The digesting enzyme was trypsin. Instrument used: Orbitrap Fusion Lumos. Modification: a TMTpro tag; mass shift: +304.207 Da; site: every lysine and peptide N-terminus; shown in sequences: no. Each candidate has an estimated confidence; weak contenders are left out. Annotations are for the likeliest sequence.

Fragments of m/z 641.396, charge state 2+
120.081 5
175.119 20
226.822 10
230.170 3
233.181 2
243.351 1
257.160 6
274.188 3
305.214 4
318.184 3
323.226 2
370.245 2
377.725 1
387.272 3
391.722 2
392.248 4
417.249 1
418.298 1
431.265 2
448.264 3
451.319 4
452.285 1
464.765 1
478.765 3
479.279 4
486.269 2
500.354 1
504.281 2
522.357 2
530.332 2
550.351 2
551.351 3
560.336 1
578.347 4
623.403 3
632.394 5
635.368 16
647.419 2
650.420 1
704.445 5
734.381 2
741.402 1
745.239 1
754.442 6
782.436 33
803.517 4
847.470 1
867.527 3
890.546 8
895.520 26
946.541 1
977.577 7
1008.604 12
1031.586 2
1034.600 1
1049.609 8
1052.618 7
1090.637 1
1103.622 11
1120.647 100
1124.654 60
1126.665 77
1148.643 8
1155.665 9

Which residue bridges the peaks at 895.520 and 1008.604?
The observed gap, 113.084, agrees with the residue mass of leucine or isoleucine (L/I), 113.084.

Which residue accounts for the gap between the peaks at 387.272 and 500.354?
Gap: 113.082 | Match: leucine or isoleucine (L/I) | Residue mass: 113.084

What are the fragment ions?
mz,ion
782.436,b5
895.520,b6
175.119,y1
635.368,b4
1008.604,b7
890.546,y8
257.160,y2-17
754.442,a5
120.081,F immonium
632.394,p-18^2
704.445,y6
392.248,b1
803.517,y7
578.347,b3
479.279,b2
305.214,whole tag
867.527,a6
274.188,y2
387.272,y3
370.245,y3-17
647.419,y5
550.351,a3
431.265,int(GFLI)
417.249,int(VGFL)
500.354,y4
560.336,b3-18

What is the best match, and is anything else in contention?
SSVGFLIVR
Conf.: 0.99

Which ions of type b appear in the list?
b1, b2, b3, b4, b5, b6 and b7.

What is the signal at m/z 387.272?
Peak at m/z 387.272, assigned y3: the last 3 residues (IVR), charge 1+.

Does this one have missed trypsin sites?
No site was missed.

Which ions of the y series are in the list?
y1, y2, y3, y4, y5, y6, y7 and y8.